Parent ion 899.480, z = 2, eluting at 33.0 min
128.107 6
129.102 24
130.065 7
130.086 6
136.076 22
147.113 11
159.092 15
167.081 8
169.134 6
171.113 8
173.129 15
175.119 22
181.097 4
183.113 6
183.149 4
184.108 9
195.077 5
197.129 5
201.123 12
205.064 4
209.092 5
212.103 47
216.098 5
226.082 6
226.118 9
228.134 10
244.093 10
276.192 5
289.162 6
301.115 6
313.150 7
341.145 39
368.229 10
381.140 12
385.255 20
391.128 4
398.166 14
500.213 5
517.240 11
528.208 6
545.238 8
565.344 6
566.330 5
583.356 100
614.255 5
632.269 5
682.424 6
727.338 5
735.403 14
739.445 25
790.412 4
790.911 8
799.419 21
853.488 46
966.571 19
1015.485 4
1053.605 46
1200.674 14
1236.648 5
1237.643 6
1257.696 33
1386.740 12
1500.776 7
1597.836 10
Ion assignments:
y1 175.119
y3 385.255
y5 583.356
y6 682.424
y7 739.445
y8 853.488
y9 966.571
y10 1053.605
y11 1200.674
y12 1257.696
y13 1386.740
y14 1500.776
y15 1597.836
y15++ 799.419
b2 201.123
y3-NH3 368.229
y5-H2O 565.344
y5-NH3 566.330
y15-H2O++ 790.412
y15-NH3++ 790.911
b2-H2O 183.113
b7-H2O 727.338
a2 173.129
int. VP-CO 169.134
int. PN-CO 184.108
int. VP 197.129
int. PN 212.103
int. NE-CO 216.098
int. NE-H2O 226.082
int. IN 228.134
int. NE 244.093
int. NEG 301.115
int. TPN 313.150
int. PNE 341.145
int. PNEG 398.166
int. PNEGF 545.238
int. PNEGFS 632.269
Candidate peptides:
#1 VTPNEGFSINGVPTPLR (0.99)
Formula: C80H128N22O25; Calculated mass: 1796.9421 Da; Cleavages seen: 13 of 16; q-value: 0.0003; Protein: Beta-galactosidase (CHR60_00215, A0A2A7B9Y0); Position in protein: 258-274; Measured neutral mass: 1796.945 Da

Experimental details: Protease used: trypsin. Spectra from Q Exactive, fragmentation method HCD.